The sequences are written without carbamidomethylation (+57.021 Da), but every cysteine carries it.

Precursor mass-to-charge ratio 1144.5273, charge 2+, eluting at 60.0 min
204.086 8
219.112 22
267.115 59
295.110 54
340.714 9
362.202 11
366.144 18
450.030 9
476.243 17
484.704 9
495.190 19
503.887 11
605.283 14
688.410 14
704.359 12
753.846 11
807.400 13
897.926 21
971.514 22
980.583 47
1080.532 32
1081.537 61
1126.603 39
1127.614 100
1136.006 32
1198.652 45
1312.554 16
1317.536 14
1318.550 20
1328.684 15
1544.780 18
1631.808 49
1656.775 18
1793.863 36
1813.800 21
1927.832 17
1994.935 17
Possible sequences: {"YMAEYSSEEARPGIVENSQK": "99%"}
Elemental formula: C97H150N26O36S
Monoisotopic mass: 2287.0427 Da
Cleavages seen: 10 of 19
Matched peaks: 362.20 is y3+ +SQK | 476.24 is y4+ +N | 605.28 is y5+ +E | 704.36 is y6+ +V | 971.51 is y9+ +PGI | 1127.61 is y10+ +R | 1198.65 is y11+ +A | 1793.86 is y16+ | 295.11 is b2+ +YM | 366.14 is b3+ +A | 495.19 is b4+ +E | 1317.54 is b11+ | 267.12 is a2+ | 1136.01 is precursor-NH3++ | 1318.55 is b11+ M+1

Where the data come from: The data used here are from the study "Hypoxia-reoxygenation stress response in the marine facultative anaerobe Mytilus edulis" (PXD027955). The sample originates from Mytilus edulis. Proteins were proteolysed with trypsin. MS/MS acquired on Q Exactive.